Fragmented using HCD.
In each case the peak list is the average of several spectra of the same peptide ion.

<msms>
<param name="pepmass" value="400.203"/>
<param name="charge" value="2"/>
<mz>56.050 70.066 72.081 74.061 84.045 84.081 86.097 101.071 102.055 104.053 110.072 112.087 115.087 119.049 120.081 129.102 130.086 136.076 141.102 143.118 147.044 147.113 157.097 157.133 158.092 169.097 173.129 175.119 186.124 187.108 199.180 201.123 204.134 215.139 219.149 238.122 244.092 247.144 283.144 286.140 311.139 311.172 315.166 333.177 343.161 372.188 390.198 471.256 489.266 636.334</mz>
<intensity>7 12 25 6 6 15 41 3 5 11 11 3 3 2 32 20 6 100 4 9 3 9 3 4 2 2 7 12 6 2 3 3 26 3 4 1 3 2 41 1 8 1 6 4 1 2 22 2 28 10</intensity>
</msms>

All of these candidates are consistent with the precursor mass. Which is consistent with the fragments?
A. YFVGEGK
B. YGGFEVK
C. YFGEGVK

A: YFVGEGK. b and y ions matched in the spectrum: 7 for A, 2 for B and 4 for C.

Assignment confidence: 0.99
Peak assignments:
mz,ion
136.08,immonium Y
283.14,a2
120.08,immonium F
489.27,y5
204.13,y2
72.08,immonium V
390.20,y4
129.10,y1-H2O
84.08,immonium K-NH3
636.33,y6
147.11,y1
311.14,b2
84.05,immonium E-H2O
186.12,y2-H2O
315.17,y3-H2O
130.09,y1-NH3
102.06,immonium E
219.15,FV-CO internal
333.18,y3
244.09,GEG internal
157.10,VG internal
247.14,FV internal
471.26,y5-H2O
372.19,y4-H2O
187.11,y2-NH3
343.16,VGEG internal
286.14,VGE internal